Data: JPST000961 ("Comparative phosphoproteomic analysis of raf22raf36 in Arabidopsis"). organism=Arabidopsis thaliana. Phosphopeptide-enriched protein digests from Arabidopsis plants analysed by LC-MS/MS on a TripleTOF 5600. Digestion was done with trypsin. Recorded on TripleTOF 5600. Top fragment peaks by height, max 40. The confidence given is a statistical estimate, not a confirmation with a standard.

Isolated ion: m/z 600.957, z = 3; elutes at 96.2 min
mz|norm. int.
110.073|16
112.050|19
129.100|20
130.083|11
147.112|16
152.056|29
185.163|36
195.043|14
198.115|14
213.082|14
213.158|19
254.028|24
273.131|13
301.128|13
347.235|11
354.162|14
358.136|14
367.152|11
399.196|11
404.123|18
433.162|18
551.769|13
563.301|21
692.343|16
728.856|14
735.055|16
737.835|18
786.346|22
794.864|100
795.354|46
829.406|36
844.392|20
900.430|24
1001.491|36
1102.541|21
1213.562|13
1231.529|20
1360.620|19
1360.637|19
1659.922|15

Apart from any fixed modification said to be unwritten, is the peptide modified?
None to report.

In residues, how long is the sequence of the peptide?
16 amino acid residues.

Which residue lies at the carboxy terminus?
Lysine (K)

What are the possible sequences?
IVNNEETTAHESESLK
Match probability: 99%
Competing matches: -

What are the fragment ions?
| m/z | ion |
|---|---|
| 110.073 | imm. H |
| 129.100 | y1-H2O |
| 130.083 | y1-NH3 |
| 147.112 | y1 |
| 185.163 | a2 |
| 213.158 | b2 |
| 347.235 | y3 |
| 358.136 | NNE internal |
| 433.162 | ESES internal |
| 551.769 | y10++ |
| 563.301 | y5 |
| 692.343 | y6 |
| 737.835 | y13++ |
| 786.346 | y14-NH3++ |
| 794.864 | y14++ |
| 795.354 | y14++ 13C |
| 829.406 | y7 |
| 844.392 | y15++ |
| 900.430 | y8 |
| 1001.491 | y9 |
| 1102.541 | y10 |
| 1213.562 | y11-H2O |
| 1360.620 | y12 |

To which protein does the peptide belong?
Similarity to heat shock protein (Q9FND5), residues 1233 to 1248 (other genes whose proteins hold it: 5).